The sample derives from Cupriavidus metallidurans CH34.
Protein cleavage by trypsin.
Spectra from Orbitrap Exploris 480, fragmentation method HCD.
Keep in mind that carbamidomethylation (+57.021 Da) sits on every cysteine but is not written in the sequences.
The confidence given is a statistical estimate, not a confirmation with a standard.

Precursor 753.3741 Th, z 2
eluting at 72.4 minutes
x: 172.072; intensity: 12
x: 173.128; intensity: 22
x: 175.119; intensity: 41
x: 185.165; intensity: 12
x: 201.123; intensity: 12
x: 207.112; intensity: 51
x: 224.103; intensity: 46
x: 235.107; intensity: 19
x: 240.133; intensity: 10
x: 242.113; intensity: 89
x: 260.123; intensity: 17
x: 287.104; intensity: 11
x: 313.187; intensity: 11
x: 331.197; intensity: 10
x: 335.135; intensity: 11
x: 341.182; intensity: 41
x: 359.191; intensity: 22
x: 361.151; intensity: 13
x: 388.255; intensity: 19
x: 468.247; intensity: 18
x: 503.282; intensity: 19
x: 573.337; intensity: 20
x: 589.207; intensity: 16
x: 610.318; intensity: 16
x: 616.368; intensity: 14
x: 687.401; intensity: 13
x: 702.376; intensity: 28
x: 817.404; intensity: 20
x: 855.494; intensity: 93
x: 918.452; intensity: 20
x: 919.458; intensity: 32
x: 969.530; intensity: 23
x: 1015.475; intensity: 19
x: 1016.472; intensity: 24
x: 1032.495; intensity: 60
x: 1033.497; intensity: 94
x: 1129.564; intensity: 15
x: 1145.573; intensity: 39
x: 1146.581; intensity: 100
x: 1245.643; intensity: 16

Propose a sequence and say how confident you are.
AYGNMNPAAIDAAVK (confidence 99%)

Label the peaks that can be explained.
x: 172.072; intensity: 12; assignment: ?
x: 173.128; intensity: 22; assignment: ?
x: 175.119; intensity: 41; assignment: ?
x: 185.165; intensity: 12; assignment: ?
x: 201.123; intensity: 12; assignment: ?
x: 207.112; intensity: 51; assignment: a2
x: 224.103; intensity: 46; assignment: ?
x: 235.107; intensity: 19; assignment: b2
x: 240.133; intensity: 10; assignment: internal PAA
x: 242.113; intensity: 89; assignment: ?
x: 260.123; intensity: 17; assignment: ?
x: 287.104; intensity: 11; assignment: ?
x: 313.187; intensity: 11; assignment: ?
x: 331.197; intensity: 10; assignment: ?
x: 335.135; intensity: 11; assignment: internal YGN
x: 341.182; intensity: 41; assignment: ?
x: 359.191; intensity: 22; assignment: ?
x: 361.151; intensity: 13; assignment: ?
x: 388.255; intensity: 19; assignment: y4
x: 468.247; intensity: 18; assignment: internal PAAID
x: 503.282; intensity: 19; assignment: y5
x: 573.337; intensity: 20; assignment: ?
x: 589.207; intensity: 16; assignment: ?
x: 610.318; intensity: 16; assignment: ?
x: 616.368; intensity: 14; assignment: y6
x: 687.401; intensity: 13; assignment: y7
x: 702.376; intensity: 28; assignment: ?
x: 817.404; intensity: 20; assignment: ?
x: 855.494; intensity: 93; assignment: y9
x: 918.452; intensity: 20; assignment: ?
x: 919.458; intensity: 32; assignment: ?
x: 969.530; intensity: 23; assignment: y10
x: 1015.475; intensity: 19; assignment: ?
x: 1016.472; intensity: 24; assignment: ?
x: 1032.495; intensity: 60; assignment: ?
x: 1033.497; intensity: 94; assignment: ?
x: 1129.564; intensity: 15; assignment: ?
x: 1145.573; intensity: 39; assignment: ?
x: 1146.581; intensity: 100; assignment: ?
x: 1245.643; intensity: 16; assignment: ?

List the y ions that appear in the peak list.
y4, y5, y6, y7, y9 and y10.